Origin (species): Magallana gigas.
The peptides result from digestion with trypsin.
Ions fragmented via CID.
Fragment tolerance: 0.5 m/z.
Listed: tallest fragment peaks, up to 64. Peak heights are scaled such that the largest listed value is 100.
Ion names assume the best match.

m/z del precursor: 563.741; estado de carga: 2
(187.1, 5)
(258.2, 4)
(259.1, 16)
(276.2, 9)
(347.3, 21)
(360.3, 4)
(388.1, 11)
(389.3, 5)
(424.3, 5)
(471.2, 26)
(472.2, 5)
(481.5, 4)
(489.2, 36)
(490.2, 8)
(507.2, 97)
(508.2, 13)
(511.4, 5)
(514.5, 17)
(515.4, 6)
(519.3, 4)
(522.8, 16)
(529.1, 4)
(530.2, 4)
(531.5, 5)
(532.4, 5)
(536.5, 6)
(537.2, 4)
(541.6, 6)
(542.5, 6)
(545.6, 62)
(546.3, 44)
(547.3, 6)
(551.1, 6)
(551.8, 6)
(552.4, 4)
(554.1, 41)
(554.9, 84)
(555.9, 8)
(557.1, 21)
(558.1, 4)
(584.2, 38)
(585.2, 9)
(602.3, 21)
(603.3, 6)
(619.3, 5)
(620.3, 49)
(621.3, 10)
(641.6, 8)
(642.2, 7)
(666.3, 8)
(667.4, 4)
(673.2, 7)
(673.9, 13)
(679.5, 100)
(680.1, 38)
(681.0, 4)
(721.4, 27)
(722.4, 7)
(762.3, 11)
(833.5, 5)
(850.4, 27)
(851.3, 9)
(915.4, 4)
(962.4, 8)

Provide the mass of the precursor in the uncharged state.
It comes to 1125.467 Da, via (m/z − 1.00728) × 2.

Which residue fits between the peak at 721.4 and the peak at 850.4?
With a residue mass of 129.0, glutamate (E) matches the gap of 129.0.

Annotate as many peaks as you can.
  276.2 y(2) +EK
  347.3 y(3) +A
  620.3 y(5) +LC(cam)
  721.4 y(6) +T
  850.4 y(7) +E
  258.2 y(2)-18
  388.1 b(3)-18
  489.2 b(4)-18
  762.3 b(6)-18
  962.4 b(8)-18
  259.1 b(2)-18 or y(2)-17
  507.2 y(4) or b(4)
  602.3 b(5)-18 or y(5)-18
  554.9 precursor-18(2+)
  490.2 b(4)-18 M+1
  621.3 y(5) M+1
  722.4 y(6) M+1

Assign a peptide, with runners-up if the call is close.
EM(ox)ETLC(cam)AEK (99%)

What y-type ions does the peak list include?
y2, y3, y5, y6 and y7.

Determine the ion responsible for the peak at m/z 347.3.
The ion y(3) gives the peak at m/z 347.3; it corresponds to the last 3 residues (AEK), charge 1+.

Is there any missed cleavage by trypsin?
No.